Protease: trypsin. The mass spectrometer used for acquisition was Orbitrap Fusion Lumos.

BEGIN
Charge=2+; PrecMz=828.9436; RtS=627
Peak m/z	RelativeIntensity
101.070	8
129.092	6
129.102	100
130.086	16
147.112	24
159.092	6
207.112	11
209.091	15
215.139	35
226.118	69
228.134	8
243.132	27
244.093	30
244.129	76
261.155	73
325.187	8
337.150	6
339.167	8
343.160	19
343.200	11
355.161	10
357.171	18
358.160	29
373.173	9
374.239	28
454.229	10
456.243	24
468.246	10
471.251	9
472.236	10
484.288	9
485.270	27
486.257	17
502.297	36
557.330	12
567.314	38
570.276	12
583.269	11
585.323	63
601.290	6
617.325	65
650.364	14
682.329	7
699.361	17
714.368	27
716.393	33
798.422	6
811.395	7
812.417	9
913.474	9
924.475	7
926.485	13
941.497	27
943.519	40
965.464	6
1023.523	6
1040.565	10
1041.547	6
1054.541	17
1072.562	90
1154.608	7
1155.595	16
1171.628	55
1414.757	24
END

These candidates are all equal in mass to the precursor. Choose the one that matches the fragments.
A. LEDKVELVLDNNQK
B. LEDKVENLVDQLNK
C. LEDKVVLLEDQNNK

Answer: B

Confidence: 99%
Peak identities: 147.112 y1; 261.155 y2; 374.239 y3; 502.297 y4; 617.325 y5; 716.393 y6; 943.519 y8; 1072.562 y9; 1171.628 y10; 650.364 y11^2; 1414.757 y12; 243.132 b2; 358.160 b3; 486.257 b4; 585.323 b5; 714.368 b6; 941.497 b8; 471.251 b8^2; 1040.565 b9; 1155.595 b10; 129.102 y1-18; 130.086 y1-17; 244.129 y2-17; 484.288 y4-18; 485.270 y4-17; 699.361 y6-17; 926.485 y8-17; 1054.541 y9-18; 1154.608 y10-17; 468.246 b4-18; 567.314 b5-18; 924.475 b8-17; 1023.523 b9-17; 215.139 a2; 557.330 a5; 228.134 NL internal; 244.093 EN internal; 343.160 VEN internal; 343.200 DKV internal; 355.161 EDK-18 internal; 373.173 EDK internal; 456.243 VENL internal; 472.236 EDKV internal; 101.070 immonium Q